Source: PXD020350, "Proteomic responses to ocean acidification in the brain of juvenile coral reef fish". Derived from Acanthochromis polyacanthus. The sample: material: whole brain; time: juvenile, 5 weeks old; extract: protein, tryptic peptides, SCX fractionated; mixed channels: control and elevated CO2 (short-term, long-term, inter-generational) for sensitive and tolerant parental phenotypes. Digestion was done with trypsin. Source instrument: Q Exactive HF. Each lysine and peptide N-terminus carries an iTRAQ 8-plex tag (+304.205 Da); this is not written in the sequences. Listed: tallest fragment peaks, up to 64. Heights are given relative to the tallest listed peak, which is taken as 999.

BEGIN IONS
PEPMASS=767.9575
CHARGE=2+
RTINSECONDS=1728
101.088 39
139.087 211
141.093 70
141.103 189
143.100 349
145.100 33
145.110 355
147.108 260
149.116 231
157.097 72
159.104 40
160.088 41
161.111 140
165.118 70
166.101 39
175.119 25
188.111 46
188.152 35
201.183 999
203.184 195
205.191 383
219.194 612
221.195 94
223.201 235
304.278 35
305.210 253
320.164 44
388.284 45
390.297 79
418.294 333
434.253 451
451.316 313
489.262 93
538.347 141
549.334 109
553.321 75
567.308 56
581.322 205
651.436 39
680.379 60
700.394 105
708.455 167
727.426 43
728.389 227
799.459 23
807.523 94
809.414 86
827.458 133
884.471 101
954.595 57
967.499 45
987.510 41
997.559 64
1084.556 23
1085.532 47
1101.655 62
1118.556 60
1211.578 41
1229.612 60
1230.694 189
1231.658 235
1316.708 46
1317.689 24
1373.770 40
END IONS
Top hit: EFFVGLSK - secure
Chemical formula: C59[13C]14H115N15[15N]2O18
Share of listed intensity explained: 28%
Bonds covered: 7 of 7
Observed mass: 1533.900 Da
Residues the ladder does not order: none
Annotation: 434.25 [b1] | 451.32 [y1] | 305.21 [whole tag] | 728.39 [b3] | 581.32 [b2] | 708.46 [y4] | 538.35 [y2] | 827.46 [b4] | 700.39 [a3] | 884.47 [b5] | 807.52 [y5] | 553.32 [a2] | 997.56 [b6] | 1101.66 [y7] | 954.60 [y6] | 651.44 [y3] | 799.46 [a4]